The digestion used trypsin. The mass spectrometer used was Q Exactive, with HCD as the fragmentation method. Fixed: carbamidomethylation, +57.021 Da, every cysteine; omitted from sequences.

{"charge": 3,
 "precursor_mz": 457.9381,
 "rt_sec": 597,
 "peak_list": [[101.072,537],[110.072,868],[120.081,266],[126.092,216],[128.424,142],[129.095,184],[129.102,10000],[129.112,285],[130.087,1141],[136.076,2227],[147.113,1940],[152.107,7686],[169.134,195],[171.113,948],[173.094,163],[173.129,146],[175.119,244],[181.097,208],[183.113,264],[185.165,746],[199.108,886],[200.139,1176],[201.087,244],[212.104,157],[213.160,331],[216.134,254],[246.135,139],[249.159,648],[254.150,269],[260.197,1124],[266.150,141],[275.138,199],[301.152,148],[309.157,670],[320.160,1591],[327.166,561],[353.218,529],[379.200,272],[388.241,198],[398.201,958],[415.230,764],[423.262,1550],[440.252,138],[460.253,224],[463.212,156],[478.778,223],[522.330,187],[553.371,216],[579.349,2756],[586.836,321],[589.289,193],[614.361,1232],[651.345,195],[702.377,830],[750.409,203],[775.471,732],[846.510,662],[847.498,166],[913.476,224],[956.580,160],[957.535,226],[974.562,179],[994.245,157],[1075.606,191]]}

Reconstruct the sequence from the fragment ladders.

For precursor m/z 457.9381 and charge 3+: neutral mass 1370.792 Da.

y series, C-terminal residue first, counted from water plus a proton (19.018):
y1 147.113: +128.095 = K
y2 260.197: +113.084 = L/I
y3 423.262: +163.065 = Y
y4 522.330: +99.068 = V
y5 579.349: +57.019 = G
y? 775.471: +196.122 = a mass that would fit P + V
y? 846.510: +71.039 = A
y? 974.562: +128.052 = Q
y? 1075.606: +101.044 = T
MH+ minus the last y ion: 296.19 = a gap, left open

What the steps support is [296.19]TQA[196.122]GVYLK; they leave the rest open. Any L could be I.

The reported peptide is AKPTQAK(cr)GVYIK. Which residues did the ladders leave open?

296.19 = AKP (calculated 296.185)
196.122 = K(cr) (calculated 196.121)
Calculated mass 1370.792 Da; observed 1370.792 Da.

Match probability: 99%
Matched peaks: 101.072: imm. Q | 129.102: y1-H2O | 130.087: y1-NH3 | 136.076: imm. Y | 147.113: y1 | 183.113: b2-NH3 | 200.139: b2 | 260.197: y2 | 301.152: TQA internal | 309.157: PTQ-H2O internal | 320.160: GVY internal | 327.166: PTQ internal | 353.218: K(cr)GV internal | 388.241: y6(2+) | 398.201: PTQA internal | 423.262: y3 | 522.330: y4 | 579.349: y5 | 586.836: y10(2+) | 651.345: PTQAK(cr)G internal | 775.471: y6 | 846.510: y7 | 957.535: y8-NH3 | 974.562: y8 | 1075.606: y9